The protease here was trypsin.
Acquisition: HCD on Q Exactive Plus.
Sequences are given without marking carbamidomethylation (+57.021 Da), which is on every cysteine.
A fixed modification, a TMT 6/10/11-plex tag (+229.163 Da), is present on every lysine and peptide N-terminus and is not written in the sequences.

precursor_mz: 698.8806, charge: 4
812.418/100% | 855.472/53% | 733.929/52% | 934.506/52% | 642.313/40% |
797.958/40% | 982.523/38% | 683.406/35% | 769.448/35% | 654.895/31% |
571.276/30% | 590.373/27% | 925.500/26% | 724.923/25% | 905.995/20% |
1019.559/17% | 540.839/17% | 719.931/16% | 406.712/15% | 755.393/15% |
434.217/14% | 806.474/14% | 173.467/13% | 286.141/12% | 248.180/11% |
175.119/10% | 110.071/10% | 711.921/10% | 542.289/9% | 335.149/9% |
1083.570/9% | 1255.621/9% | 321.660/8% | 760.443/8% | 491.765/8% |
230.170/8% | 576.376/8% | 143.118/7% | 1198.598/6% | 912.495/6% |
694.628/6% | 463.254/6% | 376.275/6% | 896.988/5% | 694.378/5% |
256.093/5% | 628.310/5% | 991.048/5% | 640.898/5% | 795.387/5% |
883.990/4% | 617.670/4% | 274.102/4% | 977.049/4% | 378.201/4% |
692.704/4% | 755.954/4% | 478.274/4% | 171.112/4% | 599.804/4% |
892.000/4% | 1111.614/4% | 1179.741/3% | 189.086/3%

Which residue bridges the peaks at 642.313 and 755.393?
Difference 113.080, in line with leucine or isoleucine (L/I) (residue mass 113.084).

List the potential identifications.
GLLRPGGTVVEGTAGN(deam)TGIGLAHVCR
Reliability: secure

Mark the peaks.
m/z 110.071: imm. H
m/z 143.118: internal GI-28
m/z 171.112: internal GI
m/z 175.119: y1
m/z 230.170: tag ion
m/z 256.093: internal GN(deam)T-18
m/z 274.102: internal GN(deam)T
m/z 286.141: y4^2
m/z 321.660: y5^2
m/z 335.149: y2
m/z 378.201: y6^2
m/z 406.712: y7^2
m/z 434.217: y3
m/z 463.254: y8^2
m/z 491.765: y9^2
m/z 540.839: b9^2
m/z 542.289: y10^2
m/z 571.276: y4
m/z 590.373: b10^2
m/z 599.804: y11^2
m/z 628.310: y12^2
m/z 642.313: y5
m/z 654.895: b11^2
m/z 683.406: b12^2
m/z 694.378: parent-18^4
m/z 694.628: parent-17^4
m/z 724.923: b13-18^2
m/z 733.929: b13^2
m/z 755.393: y6
m/z 760.443: b14-18^2
m/z 769.448: b14^2
m/z 795.387: y7-17
m/z 797.958: b15^2
m/z 812.418: y7
m/z 855.472: b16^2
m/z 896.988: b17-18^2
m/z 905.995: b17^2
m/z 925.500: y8
m/z 934.506: b18^2
m/z 982.523: y9
m/z 991.048: b19^2
m/z 1019.559: b20^2
m/z 1083.570: y10
m/z 1111.614: b22^2
m/z 1179.741: b10
m/z 1198.598: y11
m/z 1255.621: y12

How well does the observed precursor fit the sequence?
Expected m/z 698.8814; deviation -1.2 ppm.

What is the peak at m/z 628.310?
The peak at m/z 628.310 comes from y12^2, that is, the last 12 residues (GNTGIGLAHVCR), charge 2+.

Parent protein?
Cysteine synthase 1 (CTHT_0069910, G0SHG2, Chaetomium thermophilum), residues 93 to 118.

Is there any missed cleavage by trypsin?
There are none.